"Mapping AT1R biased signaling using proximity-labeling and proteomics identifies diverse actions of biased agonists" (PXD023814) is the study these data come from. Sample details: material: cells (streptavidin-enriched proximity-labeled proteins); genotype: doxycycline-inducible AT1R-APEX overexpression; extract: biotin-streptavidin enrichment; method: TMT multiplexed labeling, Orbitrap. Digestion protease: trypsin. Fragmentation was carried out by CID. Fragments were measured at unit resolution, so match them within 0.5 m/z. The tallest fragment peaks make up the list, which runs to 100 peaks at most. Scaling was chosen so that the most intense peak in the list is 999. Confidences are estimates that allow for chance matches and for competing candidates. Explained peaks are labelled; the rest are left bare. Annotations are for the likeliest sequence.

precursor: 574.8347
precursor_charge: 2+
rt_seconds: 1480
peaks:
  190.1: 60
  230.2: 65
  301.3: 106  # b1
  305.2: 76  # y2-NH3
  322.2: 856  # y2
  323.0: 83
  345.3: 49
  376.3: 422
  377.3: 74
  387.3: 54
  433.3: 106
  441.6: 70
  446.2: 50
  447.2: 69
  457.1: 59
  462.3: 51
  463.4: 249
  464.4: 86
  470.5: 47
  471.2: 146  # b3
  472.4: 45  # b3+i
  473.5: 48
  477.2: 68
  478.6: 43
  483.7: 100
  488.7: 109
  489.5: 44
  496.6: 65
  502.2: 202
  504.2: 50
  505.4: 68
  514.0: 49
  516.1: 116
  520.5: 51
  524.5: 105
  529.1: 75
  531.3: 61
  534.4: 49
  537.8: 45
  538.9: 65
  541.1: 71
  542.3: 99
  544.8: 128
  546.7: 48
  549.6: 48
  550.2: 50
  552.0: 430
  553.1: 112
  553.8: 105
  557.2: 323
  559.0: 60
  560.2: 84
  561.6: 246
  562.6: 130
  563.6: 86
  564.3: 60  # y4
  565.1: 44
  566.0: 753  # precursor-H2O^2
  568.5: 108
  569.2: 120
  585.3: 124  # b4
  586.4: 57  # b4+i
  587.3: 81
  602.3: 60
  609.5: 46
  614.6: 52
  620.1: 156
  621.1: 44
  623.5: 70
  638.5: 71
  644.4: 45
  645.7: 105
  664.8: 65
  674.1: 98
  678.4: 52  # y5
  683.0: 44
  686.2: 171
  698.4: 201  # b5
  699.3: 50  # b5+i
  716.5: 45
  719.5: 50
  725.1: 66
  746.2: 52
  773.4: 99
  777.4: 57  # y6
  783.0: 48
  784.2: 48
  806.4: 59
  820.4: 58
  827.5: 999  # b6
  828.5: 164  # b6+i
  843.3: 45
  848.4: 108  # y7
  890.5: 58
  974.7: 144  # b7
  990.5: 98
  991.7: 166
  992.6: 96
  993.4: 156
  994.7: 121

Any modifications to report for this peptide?
Yes, specifically a TMT 6/10/11-plex tag on the N-terminus.

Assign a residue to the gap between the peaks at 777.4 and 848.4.
The interval measures 71.0 and matches alanine (A), residue mass 71.0.

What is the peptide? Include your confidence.
- [TMT6plex]-AAVNIEFR (0.99)

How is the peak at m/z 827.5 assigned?
The ion b6 accounts for m/z 827.5: the first 6 residues (AAVNIE), charge 1+.

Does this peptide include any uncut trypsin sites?
No missed sites.